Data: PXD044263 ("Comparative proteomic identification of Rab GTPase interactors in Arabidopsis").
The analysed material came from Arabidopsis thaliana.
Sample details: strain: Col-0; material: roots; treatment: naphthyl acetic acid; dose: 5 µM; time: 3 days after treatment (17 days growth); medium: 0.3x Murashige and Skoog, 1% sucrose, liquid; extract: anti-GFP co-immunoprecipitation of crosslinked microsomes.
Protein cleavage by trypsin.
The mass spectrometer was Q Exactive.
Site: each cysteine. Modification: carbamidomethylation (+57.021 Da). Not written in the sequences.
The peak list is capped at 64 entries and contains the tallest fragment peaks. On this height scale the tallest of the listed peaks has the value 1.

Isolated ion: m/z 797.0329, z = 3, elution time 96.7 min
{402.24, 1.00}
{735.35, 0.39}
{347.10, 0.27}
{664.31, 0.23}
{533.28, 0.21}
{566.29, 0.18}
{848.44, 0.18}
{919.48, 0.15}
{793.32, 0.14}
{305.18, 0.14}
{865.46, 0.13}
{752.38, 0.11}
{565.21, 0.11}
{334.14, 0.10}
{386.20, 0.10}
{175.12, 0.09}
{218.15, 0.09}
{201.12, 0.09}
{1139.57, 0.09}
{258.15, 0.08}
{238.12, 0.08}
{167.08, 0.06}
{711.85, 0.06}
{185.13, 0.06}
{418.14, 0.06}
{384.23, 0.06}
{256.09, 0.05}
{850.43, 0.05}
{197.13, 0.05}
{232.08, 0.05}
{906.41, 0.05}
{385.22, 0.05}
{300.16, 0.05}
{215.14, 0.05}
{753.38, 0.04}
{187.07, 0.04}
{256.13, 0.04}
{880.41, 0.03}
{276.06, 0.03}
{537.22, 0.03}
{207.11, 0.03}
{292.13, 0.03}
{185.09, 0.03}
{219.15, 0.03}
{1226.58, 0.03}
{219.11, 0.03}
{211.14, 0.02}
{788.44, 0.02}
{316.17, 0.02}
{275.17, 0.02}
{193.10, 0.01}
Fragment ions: 218.15 [y2]; 305.18 [y3]; 402.24 [y4]; 533.28 [y5]; 664.31 [y6]; 735.35 [y7]; 848.44 [y8]; 919.48 [y9]; 1139.57 [y11]; 1226.58 [y12]; 232.08 [b2]; 347.10 [b3]; 418.14 [b4]; 565.21 [b5]; 793.32 [b7]; 906.41 [b8]; 201.12 [y2-NH3]; 384.23 [y4-H2O]; 167.08 [int PS-H2O]; 185.09 [int PS]; 185.13 [int LA]; 187.07 [int DA]; 219.11 [int AF]; 238.12 [int PSA-H2O]; 256.13 [int PSA]; 276.06 [int CD]; 292.13 [int GYA]; 300.16 [int LAD]; 316.17 [int LAM]; 334.14 [int DAF]
Assignment: ACDAFVELADASGYALAMMPSAK (almost certain)
Modifications: only the fixed ones
Calculated monoisotopic mass: 2388.0800 Da
Precursor error: -1.3 ppm
Share of listed intensity explained: 76%
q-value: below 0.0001
Measured neutral mass: 2388.077 Da